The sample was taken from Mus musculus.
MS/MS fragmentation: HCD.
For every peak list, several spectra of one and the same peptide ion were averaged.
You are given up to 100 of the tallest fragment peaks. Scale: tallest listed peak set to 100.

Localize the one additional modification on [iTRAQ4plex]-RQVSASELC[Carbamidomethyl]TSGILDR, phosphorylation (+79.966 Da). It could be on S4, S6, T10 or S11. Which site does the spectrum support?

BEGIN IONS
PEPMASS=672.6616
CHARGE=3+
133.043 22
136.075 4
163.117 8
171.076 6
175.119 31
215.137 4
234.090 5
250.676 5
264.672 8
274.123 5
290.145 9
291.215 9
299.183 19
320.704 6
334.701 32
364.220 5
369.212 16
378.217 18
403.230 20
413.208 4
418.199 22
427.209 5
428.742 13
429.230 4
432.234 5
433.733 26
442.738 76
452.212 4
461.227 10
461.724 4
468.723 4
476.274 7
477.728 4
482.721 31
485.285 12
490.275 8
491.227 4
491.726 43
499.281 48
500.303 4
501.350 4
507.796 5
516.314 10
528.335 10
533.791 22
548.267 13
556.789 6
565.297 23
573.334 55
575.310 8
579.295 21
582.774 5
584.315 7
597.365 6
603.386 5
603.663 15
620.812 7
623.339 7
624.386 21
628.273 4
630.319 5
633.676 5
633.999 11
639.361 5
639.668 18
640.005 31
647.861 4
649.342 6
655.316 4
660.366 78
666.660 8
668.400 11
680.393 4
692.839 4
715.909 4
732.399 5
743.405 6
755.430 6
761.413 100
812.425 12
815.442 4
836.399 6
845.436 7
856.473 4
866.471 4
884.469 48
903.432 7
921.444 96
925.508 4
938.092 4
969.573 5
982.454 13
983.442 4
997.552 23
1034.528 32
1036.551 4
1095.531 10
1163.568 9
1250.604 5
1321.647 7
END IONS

Site = S4; peptide = [iTRAQ4plex]-RQVS[Phospho]ASELC[Carbamidomethyl]TSGILDR. On the basis of y_11 at 1250.604 and y_12 at 1321.647, the site that fits is S4, not S6. The evidence from b_7++ at 491.726, y_7 at 761.413 and y_9 at 1034.528 fits S4 and not T10. The signal assigned to b_7++ at 491.726, y_6 at 660.366 and y_7 at 761.413 is compatible with S4 and not with S11.

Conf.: 99%
Ion assignments: y_7 at 761.41 | y_8 at 921.44 | y_6 at 660.37 | b_7-H3PO4++ at 442.74 | y_5 at 573.33 | b_7-H3PO4 at 884.47 | y_4-NH3 at 499.28 | b_7++ at 491.73 | b_5-H3PO4++ at 334.70 | y_9 at 1034.53 | y_1 at 175.12 | b_7-H2O++ at 482.72 | precursor-H3PO4+++ at 640.01 | b_8-H3PO4 at 997.55 | imm C(cam) at 133.04 | b_6-H2O++ at 418.20 | b_9-H3PO4++ at 579.30 | y_3 at 403.23 | b_4-H3PO4++ at 299.18 | b_6-H3PO4++ at 378.22 | b_8++ at 548.27 | b_7 at 982.45 | b_5-H3PO4 at 668.40 | y_4 at 516.31 | b_3 at 528.34 | y_8++ at 461.23 | b_8 at 1095.53 | y_2 at 290.15 | y_10 at 1163.57 | b_3++ at 264.67 | precursor-H2O+++ at 666.66 | y_12 at 1321.65 | y_8-H2O at 903.43 | b_4-H3PO4 at 597.37 | b_6-H3PO4 at 755.43 | y_7-H2O at 743.41 | y_11 at 1250.60 | b_6++ at 427.21 | int LC[Carbamidomethyl] at 274.12 | y_8++ isotope at 461.72 | b_2++ at 215.14 | b_7 isotope at 983.44